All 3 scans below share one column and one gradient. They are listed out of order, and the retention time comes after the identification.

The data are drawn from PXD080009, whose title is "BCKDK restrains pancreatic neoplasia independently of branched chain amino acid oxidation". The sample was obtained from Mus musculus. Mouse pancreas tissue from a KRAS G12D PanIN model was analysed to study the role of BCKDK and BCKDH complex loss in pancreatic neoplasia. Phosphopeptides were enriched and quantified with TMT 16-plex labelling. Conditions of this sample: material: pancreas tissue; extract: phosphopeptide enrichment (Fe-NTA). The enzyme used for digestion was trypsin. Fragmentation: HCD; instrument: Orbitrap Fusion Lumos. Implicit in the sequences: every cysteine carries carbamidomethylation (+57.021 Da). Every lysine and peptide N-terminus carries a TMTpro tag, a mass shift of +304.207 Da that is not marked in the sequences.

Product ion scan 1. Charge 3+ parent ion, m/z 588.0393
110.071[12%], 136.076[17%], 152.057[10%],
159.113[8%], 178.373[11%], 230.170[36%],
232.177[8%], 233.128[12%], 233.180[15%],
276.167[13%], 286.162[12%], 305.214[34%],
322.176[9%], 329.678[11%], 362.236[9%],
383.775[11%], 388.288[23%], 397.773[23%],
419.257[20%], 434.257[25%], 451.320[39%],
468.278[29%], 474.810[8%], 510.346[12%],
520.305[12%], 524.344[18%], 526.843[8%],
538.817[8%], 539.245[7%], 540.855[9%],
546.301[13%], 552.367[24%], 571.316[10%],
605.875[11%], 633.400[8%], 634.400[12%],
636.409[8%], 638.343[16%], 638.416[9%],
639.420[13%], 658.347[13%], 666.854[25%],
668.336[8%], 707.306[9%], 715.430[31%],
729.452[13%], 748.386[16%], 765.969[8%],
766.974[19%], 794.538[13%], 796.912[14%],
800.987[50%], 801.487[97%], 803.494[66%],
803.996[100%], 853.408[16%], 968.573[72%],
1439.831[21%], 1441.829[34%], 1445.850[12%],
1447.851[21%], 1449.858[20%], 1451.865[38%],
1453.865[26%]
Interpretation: GKPGVYTK, near certain
Peak identities: 968.573 y6 | 451.320 y1 | 305.214 tag ion | 715.430 y3 | 552.367 y2 | 397.773 b2^2 | 524.344 b5^2 | 136.076 immonium Y | 794.538 b2 | 605.875 b6^2 | 362.236 b1 | 474.810 b4^2
Elution time: 63.4 minutes

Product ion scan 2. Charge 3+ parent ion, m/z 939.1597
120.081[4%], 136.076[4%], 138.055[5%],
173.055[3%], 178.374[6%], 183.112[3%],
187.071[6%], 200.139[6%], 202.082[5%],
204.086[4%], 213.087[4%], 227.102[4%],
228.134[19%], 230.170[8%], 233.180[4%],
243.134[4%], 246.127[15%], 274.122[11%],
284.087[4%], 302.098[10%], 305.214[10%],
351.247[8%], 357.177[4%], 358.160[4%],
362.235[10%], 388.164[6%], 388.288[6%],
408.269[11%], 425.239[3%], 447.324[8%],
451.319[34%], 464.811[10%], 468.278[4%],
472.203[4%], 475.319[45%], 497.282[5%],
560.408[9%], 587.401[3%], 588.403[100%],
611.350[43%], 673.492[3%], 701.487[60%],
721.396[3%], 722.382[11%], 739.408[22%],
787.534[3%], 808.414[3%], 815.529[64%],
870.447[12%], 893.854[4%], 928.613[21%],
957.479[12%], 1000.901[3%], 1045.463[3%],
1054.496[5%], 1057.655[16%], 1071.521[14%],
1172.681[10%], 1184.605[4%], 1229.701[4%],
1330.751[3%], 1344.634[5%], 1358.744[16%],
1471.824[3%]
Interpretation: GLIINLEDGEICLNSMQCK, near certain
Peak identities: 588.403 b3 | 815.529 b5 | 701.487 b4 | 475.319 b2 | 611.350 y2 | 451.319 y1 | 739.408 y3 | 928.613 b6 | 228.134 internal IN | 1358.744 b10 | 1057.655 b7 | 246.127 internal IC-CO | 1071.521 y6 | 870.447 y4 | 957.479 y5 | 274.122 internal IC | 722.382 y3-NH3 | 305.214 tag ion | 302.098 internal EDG | 1172.681 b8 | 362.235 b1 | 560.408 a3 | 447.324 a2 | 200.139 internal IN-CO | 187.071 internal GE | 388.164 internal CLN | 1344.634 y8 | 202.082 internal NS | 1054.496 y6-NH3 | 243.134 internal LE | 284.087 internal EDG-H2O | 357.177 internal NLE | 358.160 internal LED | 1229.701 b9 | 472.203 internal NLED | 1184.605 y7 | 787.534 a5 | 673.492 a4 | 1471.824 b11 | 173.055 internal DG | 1330.751 a10 | 721.396 y3-H2O
Elution time: 157.7 minutes

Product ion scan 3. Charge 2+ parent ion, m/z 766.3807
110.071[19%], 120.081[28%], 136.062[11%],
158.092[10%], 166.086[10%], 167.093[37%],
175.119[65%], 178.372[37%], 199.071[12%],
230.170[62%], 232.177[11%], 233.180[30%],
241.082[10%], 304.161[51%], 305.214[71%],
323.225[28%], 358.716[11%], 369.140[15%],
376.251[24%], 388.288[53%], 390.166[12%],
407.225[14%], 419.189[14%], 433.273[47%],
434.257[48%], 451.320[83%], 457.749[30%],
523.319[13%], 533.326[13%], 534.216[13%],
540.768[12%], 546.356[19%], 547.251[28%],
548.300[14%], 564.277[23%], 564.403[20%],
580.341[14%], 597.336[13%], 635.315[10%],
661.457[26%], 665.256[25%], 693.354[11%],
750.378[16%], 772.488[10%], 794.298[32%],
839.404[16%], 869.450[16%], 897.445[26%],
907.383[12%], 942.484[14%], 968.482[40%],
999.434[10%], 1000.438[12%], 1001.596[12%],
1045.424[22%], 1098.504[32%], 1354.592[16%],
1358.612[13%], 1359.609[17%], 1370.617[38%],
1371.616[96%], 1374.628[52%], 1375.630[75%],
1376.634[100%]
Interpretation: EVCGFAPYER, near certain
Peak identities: 305.214 tag ion | 175.119 y1 | 304.161 y2 | 434.257 b1 | 968.482 b6 | 1098.504 y9 | 120.081 immonium F | 547.251 y4-NH3 | 897.445 b5 | 564.277 y4 | 869.450 a5 | 839.404 y7 | 750.378 b4 | 533.326 b2 | 390.166 internal PYE | 1000.438 y8 M+1 | 693.354 b3 | 635.315 y5 | 999.434 y8 | 158.092 y1-NH3
Elution time: 84.1 minutes